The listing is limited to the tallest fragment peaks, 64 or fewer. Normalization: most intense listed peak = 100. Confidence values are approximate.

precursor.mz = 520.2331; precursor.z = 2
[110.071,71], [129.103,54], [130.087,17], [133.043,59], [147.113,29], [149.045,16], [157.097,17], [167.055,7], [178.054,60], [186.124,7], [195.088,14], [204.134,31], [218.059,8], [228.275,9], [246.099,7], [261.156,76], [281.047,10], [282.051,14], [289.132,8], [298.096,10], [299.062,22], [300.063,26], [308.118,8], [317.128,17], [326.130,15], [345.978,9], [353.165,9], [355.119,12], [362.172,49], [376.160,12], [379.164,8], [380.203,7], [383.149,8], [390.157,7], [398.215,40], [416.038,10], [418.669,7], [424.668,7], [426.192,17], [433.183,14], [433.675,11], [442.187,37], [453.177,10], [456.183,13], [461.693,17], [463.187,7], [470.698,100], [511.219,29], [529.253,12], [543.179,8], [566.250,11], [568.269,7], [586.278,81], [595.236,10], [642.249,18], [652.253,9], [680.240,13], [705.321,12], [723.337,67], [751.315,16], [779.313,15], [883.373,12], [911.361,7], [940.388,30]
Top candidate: VGC[+57.0215]HGMHGGK
Est. probability: 99%
Alternative assignments: n/a
PTMs: carbamidomethylation on C3
Chemical formula: C41H66N16O12S2
Backbone bonds with an ion: 9 of 9
Observed mass: 1038.452 Da
Cleavage: one end was not made by the enzyme
Annotation: 147.113 is y1, 204.134 is y2, 261.156 is y3, 398.215 is y4, 529.253 is y5, 586.278 is y6, 723.337 is y7, 362.172 is y7^2+, 883.373 is y8, 442.187 is y8^2+, 940.388 is y9, 470.698 is y9^2+, 157.097 is b2, 317.128 is b3, 642.249 is b6, 779.313 is b7, 390.157 is b7^2+, 418.669 is b8^2+, 130.087 is y1-NH3, 186.124 is y2-H2O, 380.203 is y4-H2O, 433.675 is y8-NH3^2+, 129.103 is a2, 289.132 is a3, 751.315 is a7, 195.088 is int HG, 218.059 is int GC[+57.0215], 298.096 is int C[+57.0215]H, 326.130 is int HGM, 355.119 is int GC[+57.0215]H, 383.149 is int GMHG, 463.187 is int HGMH, 110.071 is H immonium, 133.043 is C(cam) immonium

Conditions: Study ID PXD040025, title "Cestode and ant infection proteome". The sample was obtained from Temnothorax nylanderi. Proteolysis was carried out with trypsin. These are HCD spectra acquired on Q Exactive HF.